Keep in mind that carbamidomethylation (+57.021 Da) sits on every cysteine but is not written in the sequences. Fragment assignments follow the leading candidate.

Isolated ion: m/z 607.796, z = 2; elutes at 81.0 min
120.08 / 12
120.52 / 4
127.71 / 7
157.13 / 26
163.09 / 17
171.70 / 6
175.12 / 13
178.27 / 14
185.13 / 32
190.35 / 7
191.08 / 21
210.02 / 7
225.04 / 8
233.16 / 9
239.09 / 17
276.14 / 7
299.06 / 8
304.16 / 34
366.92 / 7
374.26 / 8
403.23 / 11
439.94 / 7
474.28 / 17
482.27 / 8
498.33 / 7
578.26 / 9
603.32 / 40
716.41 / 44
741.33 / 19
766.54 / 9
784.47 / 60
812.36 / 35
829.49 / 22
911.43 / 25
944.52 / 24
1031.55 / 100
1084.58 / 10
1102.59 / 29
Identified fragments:
imm(F): 120.08
a1: 163.09
b1: 191.08
b2: 304.16
b3: 403.23
y5: 578.26
y6: 741.33
y7: 812.36
y8: 911.43
Peptide call: [+43.0058]-FIVAYGENMK (confidence 90%)
Elemental formula: C55H83N13O16S; Theoretical neutral mass: 1213.5801 Da; Bond coverage: 5 of 9; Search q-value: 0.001; Measured neutral mass: 1213.577 Da; Residues whose order the peaks leave open: G6-K10

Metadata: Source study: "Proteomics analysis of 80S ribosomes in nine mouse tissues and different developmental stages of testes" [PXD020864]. This one is from Mus musculus. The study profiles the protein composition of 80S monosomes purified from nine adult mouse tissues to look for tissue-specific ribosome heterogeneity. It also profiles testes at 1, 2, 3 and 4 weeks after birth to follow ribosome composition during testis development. Experimental condition: material: kidney; time: adult; extract: 80S ribosome (monosome) proteins. Protein cleavage by trypsin. Recorded with HCD fragmentation (instrument: Orbitrap Fusion Lumos).